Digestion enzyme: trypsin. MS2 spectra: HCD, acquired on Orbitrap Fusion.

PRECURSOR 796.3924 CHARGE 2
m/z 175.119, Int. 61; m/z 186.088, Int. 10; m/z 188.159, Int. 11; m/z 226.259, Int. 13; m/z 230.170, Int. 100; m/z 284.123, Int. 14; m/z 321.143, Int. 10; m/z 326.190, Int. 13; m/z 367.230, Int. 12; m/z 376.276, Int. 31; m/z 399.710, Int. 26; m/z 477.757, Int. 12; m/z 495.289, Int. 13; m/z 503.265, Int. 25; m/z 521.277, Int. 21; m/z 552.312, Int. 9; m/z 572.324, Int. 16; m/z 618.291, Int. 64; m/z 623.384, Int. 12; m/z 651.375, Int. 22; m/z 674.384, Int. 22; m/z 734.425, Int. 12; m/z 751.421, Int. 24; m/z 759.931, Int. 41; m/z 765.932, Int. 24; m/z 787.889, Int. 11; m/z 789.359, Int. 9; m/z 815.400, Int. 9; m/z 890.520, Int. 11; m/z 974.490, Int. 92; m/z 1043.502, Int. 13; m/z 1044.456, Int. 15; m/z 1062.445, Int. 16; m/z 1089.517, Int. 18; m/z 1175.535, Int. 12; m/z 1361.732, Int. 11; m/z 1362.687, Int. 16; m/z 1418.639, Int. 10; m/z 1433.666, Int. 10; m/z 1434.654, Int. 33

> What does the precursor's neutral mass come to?
By the relation M = (m/z − 1.00728) × 2, M is 1590.770 Da.

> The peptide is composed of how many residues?
Peptide length = 13 residues.

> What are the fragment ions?
175.119: y1; 674.384: y6; 974.490: y9; 1089.517: y10; 503.265: b3; 618.291: b4; 789.359: b6; 1062.445: b9; 1175.535: b10; 230.170: cleaved tag

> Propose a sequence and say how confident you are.
(+229.16)-GSEN(+0.98)GNEGSLLER - high, 99%